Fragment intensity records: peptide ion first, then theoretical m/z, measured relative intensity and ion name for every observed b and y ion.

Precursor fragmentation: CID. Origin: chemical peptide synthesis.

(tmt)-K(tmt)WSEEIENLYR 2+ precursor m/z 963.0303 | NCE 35
338.182/4 y2|451.266/8 y3|559.816/28 b5++|565.309/82 y4|587.428/64 b1|
616.358/9 b6++|680.879/37 b7++|694.352/11 y5|737.901/98 b8++|773.507/21 b2|
794.443/88 b9++|807.436/59 y6|860.539/13 b3|875.974/39 b10++|936.479/43 y7|
989.582/40 b4|1065.521/11 y8|1118.625/69 b5|1152.553/41 y9|1231.709/25 b6|
1338.632/100 y10|1360.751/97 b7|1474.794/25 b8|1587.878/22 b9|1750.942/46 b10

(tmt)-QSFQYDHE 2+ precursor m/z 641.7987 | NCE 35
285.119/20 y2|358.229/6 b1|400.146/8 y3|445.261/5 b2|463.188/2 y7++|
563.210/11 y4|568.272/100 b7++|592.329/20 b3|691.268/3 y5|720.388/28 b4|
838.337/4 y6|883.451/39 b5|925.369/4 y7|998.478/88 b6

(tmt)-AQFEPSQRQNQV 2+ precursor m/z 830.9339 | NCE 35
301.207/9 b1|429.266/18 b2|430.223/3 y7++|488.246/1 y4|576.334/20 b3|
587.314/11 b8++|644.347/6 y5|651.344/5 b9++|705.377/100 b4|708.365/19 b10++|
772.406/53 y6|802.430/4 b5|859.438/3 y7|889.462/6 b6|956.491/99 y8|
1017.520/10 b7|1085.533/12 y9|1173.621/3 b8|1232.602/15 y10|1301.680/1 b9|
1360.660/8 y11

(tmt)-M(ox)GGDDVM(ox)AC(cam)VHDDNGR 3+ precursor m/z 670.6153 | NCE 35
346.183/50 y3|357.152/37 y6++|461.210/37 y4|486.701/25 y8++|522.220/37 y9++|
576.237/50 y5|606.275/12 b4|645.272/50 y11++|702.785/25 y12++|713.296/100 y6|
717.804/12 b11++|721.302/62 b5|775.318/25 b12++|812.365/37 y7|820.371/50 b6|
832.831/75 b13++|972.395/25 y8|1038.443/12 b8|1043.432/25 y9

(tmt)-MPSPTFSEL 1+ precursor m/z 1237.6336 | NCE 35
361.211/8 b1|458.263/3 b2|495.245/2 y4|545.295/27 b3|693.345/47 y6|
743.396/19 b5|780.377/4 y7|877.430/100 y8|890.464/36 b6|977.496/30 b7|
1106.539/86 b8

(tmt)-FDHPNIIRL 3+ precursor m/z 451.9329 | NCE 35
288.203/3 y2|315.166/5 b3++|363.237/100 y6++|401.287/9 y3|420.714/5 b5++|
431.767/2 y7++|477.256/3 b6++|492.266/13 b2|514.371/14 y4|611.848/4 b8++|
628.414/14 y5|629.324/59 b3|725.467/6 y6|726.377/2 b4

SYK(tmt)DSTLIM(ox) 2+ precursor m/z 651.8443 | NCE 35
279.137/36 y2|392.221/9 y3|493.269/9 y4|512.779/27 b7++|569.321/100 b8++|
580.301/9 y5|608.361/27 b3|723.387/18 b4|810.419/18 b5|911.467/27 b6|
1024.551/73 b7|1137.635/64 b8

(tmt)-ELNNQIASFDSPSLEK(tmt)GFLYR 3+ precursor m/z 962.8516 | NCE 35
359.213/3 b1|472.297/3 b2|506.811/9 y6++|586.340/3 b3|627.874/2 y8++|
655.356/3 y5|671.390/3 y9++|700.383/3 b4|719.916/10 y10++|763.432/100 y11++|
820.946/1 y12++|828.441/9 b5|894.480/2 y13++|941.525/8 b6|973.515/2 y15++|
1012.614/7 y6|1030.057/4 y16++|1094.086/2 y17++|1099.594/3 b8|1116.599/1 b16++|
1141.657/2 y7|1151.107/3 y18++|1208.129/5 y19++|1218.644/3 b18++|1246.663/1 b9|
1264.671/7 y20++|1275.186/1 b19++|1341.773/2 y9|1356.718/5 b20++|1361.690/28 b10|
1438.826/5 y10|1448.722/2 b11|1525.858/4 y11|1640.885/2 y12|1874.985/2 y14|
1946.022/1 y15

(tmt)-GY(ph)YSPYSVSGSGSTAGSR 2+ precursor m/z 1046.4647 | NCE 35
319.172/1 y3|390.210/9 y4|433.702/2 y10++|483.236/2 y11++|491.257/4 y5|
530.221/27 b2|578.289/12 y6|608.284/3 y13++|635.311/17 y7|656.810/11 y14++|
693.285/29 b3|700.326/23 y15++|722.343/18 y8|779.364/45 y9|780.317/24 b4|
781.858/12 y16++|866.396/100 y10|877.369/10 b5|903.373/12 y17++|965.465/81 y11|
1040.433/2 b6|1052.497/24 y12|1127.465/10 b7|1215.560/10 y13|1226.533/14 b8|
1312.613/86 y14|1313.565/47 b9|1370.587/8 b10|1399.645/35 y15|1457.619/4 b11|
1514.640/9 b12|1562.708/10 y16|1601.672/3 b13|1702.720/2 b14|1773.757/6 b15|
1805.738/4 y17|1830.778/6 b16|1917.811/15 b17

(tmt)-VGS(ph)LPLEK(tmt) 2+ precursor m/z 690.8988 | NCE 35
329.239/10 b1|358.231/3 y4++|376.276/36 y1|386.260/13 b2|505.318/10 y2|
553.258/2 b3|618.402/6 y3|666.343/8 b4|715.455/100 y4|763.395/1 b5|
828.539/82 y5|876.479/4 b6|995.538/2 y6|1005.522/15 b7|1052.559/5 y7

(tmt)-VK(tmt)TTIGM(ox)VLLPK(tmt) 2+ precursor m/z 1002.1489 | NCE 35
376.276/26 y1|473.328/100 y2|586.413/13 y3|652.904/4 b8++|686.497/4 b2|
699.497/9 y4|709.446/13 b9++|765.988/13 b10++|787.544/4 b3|814.515/17 b11++|
838.033/4 y11++|888.592/9 b4|1304.801/9 b8|1417.885/26 b9|1530.969/87 b10|
1628.022/13 b11